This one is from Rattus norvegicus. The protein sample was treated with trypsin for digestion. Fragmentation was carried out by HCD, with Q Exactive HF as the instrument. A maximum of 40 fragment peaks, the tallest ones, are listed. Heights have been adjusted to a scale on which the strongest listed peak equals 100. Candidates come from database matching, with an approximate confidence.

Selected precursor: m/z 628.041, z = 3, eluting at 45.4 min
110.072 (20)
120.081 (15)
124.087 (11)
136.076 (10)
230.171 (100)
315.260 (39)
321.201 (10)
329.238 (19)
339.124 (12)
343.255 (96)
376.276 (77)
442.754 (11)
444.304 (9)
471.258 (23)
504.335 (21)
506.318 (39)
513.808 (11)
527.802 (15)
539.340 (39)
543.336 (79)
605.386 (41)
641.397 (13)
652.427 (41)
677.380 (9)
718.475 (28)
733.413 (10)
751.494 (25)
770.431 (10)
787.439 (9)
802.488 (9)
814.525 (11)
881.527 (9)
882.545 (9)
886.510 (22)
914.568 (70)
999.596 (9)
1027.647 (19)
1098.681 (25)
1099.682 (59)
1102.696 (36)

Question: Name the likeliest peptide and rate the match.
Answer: [+229.1629]-LLDDTVLLEHQK[+229.1629]
How sure: 0.99

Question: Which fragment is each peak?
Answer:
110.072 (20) [immonium H]
120.081 (15) [none]
124.087 (11) [none]
136.076 (10) [none]
230.171 (100) [tag ion]
315.260 (39) [a1]
321.201 (10) [y3++]
329.238 (19) [none]
339.124 (12) [none]
343.255 (96) [b1]
376.276 (77) [y1]
442.754 (11) [none]
444.304 (9) [none]
471.258 (23) [none]
504.335 (21) [y2]
506.318 (39) [none]
513.808 (11) [none]
527.802 (15) [none]
539.340 (39) [y7-H2O++]
543.336 (79) [none]
605.386 (41) [none]
641.397 (13) [y3]
652.427 (41) [none]
677.380 (9) [none]
718.475 (28) [none]
733.413 (10) [none]
751.494 (25) [none]
770.431 (10) [y4]
787.439 (9) [b5]
802.488 (9) [none]
814.525 (11) [none]
881.527 (9) [none]
882.545 (9) [none]
886.510 (22) [b6]
914.568 (70) [none]
999.596 (9) [b7]
1027.647 (19) [none]
1098.681 (25) [none]
1099.682 (59) [none]
1102.696 (36) [none]

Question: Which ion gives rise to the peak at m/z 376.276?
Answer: That's y1 at m/z 376.276, in other words the last residue (K), charge 1+.

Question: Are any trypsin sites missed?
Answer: Missed sites: 0.

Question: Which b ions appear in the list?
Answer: b1, b5, b6 and b7.

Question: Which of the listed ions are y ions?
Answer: y1, y2, y3 and y4.